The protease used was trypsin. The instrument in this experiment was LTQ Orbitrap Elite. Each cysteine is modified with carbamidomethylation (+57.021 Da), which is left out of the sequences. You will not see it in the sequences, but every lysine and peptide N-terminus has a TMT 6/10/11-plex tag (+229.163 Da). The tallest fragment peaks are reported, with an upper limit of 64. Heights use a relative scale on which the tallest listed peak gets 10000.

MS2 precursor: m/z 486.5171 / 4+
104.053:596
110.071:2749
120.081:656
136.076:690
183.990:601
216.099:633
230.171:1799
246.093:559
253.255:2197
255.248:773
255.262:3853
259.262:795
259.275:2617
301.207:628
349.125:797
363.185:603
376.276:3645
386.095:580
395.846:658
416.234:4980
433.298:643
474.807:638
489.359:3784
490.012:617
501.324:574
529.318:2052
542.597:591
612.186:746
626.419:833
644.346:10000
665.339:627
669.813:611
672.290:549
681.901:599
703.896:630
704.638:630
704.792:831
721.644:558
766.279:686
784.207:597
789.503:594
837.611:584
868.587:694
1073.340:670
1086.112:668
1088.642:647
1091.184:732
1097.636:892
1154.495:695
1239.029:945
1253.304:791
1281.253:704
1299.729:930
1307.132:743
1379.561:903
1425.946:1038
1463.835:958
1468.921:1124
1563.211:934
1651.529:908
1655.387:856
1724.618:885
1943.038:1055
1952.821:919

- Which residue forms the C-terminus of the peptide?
  It is lysine (K).

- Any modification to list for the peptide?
  No modifications to list.

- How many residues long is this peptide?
  13 residues long.

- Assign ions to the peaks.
    104.053 immonium M
  110.071 immonium H
  230.171 tag ion
  301.207 b1
  376.276 y1
  416.234 b2
  489.359 y2
  501.324 a3
  529.318 b3
  626.419 y3
  644.346 b4
  1943.038 precursor

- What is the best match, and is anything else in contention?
  ADLDVTNMNNHLK - 99%

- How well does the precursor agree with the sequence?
  theoretical_mz=486.5160; error=+2.3 ppm.

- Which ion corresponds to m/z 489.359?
  At m/z 489.359: y2, corresponding to the last 2 residues (LK), charge 1+.